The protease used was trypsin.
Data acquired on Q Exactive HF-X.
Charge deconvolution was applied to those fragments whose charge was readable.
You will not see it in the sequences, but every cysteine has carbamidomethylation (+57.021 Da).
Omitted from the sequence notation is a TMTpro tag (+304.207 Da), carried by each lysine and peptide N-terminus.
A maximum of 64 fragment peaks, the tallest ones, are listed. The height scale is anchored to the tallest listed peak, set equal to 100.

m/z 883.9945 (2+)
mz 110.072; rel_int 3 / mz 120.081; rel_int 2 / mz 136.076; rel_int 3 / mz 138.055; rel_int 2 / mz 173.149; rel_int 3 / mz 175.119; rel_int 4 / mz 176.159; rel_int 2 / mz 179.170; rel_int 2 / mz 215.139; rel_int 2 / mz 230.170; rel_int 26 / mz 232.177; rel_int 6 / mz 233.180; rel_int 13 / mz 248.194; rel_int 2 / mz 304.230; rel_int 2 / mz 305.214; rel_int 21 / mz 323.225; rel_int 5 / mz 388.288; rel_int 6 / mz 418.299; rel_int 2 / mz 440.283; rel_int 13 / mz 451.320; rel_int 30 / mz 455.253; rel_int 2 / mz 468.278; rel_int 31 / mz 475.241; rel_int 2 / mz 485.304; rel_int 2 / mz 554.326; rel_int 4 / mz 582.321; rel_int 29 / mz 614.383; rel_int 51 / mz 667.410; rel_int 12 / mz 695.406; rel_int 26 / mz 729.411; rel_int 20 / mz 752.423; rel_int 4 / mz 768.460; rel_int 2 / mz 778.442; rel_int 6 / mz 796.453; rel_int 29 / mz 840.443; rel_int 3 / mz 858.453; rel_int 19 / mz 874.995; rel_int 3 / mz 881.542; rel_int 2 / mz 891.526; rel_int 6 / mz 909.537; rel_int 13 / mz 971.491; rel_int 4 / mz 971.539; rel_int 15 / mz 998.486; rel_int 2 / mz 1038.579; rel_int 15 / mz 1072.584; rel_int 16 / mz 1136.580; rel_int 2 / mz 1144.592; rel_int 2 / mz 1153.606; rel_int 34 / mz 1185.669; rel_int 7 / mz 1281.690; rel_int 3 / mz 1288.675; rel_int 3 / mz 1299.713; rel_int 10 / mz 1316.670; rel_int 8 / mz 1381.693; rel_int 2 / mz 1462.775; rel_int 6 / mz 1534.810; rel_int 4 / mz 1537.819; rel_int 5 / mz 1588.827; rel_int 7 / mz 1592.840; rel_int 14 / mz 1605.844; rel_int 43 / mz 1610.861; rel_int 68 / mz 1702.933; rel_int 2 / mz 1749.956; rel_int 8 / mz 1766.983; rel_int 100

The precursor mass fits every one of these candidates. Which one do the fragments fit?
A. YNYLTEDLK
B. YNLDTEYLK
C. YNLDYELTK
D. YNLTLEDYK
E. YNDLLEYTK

Candidate D.

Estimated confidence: 0.99
Fragment ions: 1766.983 [parent+]; 614.383 [y2+]; 1153.606 [b7+]; 468.278 [b1+]; 451.320 [y1+]; 582.321 [b2+]; 796.453 [b4+]; 695.406 [b3+]; 305.214 [whole tag]; 729.411 [y3+]; 858.453 [y4+]; 1072.584 [y6+]; 1038.579 [b6+]; 971.539 [y5+]; 909.537 [b5+]; 440.283 [a1+]; 667.410 [a3+]; 1299.713 [y8+]; 1316.670 [b8+]; 1185.669 [y7+]; 778.442 [b4-H2O+]; 891.526 [b5-H2O+]; 554.326 [a2+]; 1288.675 [a8+]; 136.076 [imm(Y)]; 840.443 [y4-H2O+]; 874.995 [parent-H2O++]; 1281.690 [y8-H2O+]; 1136.580 [b7-NH3+]; 881.542 [a5+]; 768.460 [a4+]; 215.139 [internal LT]